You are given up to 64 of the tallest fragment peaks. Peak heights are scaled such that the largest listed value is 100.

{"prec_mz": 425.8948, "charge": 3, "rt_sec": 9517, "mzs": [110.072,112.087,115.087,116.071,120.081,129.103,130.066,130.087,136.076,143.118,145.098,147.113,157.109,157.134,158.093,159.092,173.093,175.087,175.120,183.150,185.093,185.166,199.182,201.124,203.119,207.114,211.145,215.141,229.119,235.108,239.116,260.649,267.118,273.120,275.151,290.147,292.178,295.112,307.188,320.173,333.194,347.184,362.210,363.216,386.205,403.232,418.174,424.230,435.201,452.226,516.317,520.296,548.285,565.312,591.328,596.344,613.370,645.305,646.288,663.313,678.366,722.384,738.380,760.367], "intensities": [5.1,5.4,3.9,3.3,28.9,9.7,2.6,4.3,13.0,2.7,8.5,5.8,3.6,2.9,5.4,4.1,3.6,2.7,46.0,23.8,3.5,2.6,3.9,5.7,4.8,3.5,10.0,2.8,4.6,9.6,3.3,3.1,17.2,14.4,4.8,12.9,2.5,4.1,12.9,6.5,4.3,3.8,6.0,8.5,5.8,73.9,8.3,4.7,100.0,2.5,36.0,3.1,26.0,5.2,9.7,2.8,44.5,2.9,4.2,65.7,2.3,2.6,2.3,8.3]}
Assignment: RYDIDPIIDR
Certainty: 99%
Not ruled out: none close
Calculated monoisotopic mass: 1274.6619 Da
Precursor error: +0.5 ppm
Intensity explained: 73%
Bond coverage: 8 of 9
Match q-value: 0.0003
Stretches of unproven order: R1-Y2
Assignments: R-17 immonium at 112.087, Y immonium at 136.076, y1-18 at 157.109, y1-17 at 158.093, y1 at 175.120, int PI-28 at 183.150, int DI-28 at 201.124, int PI at 211.145, int DI at 229.119, y2-17 at 273.120, y2 at 290.147, a2 at 292.178, y5(2+) at 307.188, b2 at 320.173, y3-17 at 386.205, y3 at 403.232, b3-17 at 418.174, b3 at 435.201, y4 at 516.317, b4 at 548.285, y5-17 at 596.344, y5 at 613.370, b5-18 at 645.305, b5-17 at 646.288, b5 at 663.313, b6 at 760.367

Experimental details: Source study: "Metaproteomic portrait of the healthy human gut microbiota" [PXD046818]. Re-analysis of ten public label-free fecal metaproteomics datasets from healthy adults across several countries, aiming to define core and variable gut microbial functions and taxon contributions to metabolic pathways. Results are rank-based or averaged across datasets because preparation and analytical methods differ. Sample conditions: organism: human gut metagenome; material: feces; clinical group: healthy. Enzyme: trypsin. Note that the data were acquired on orbitrap with HCD fragmentation.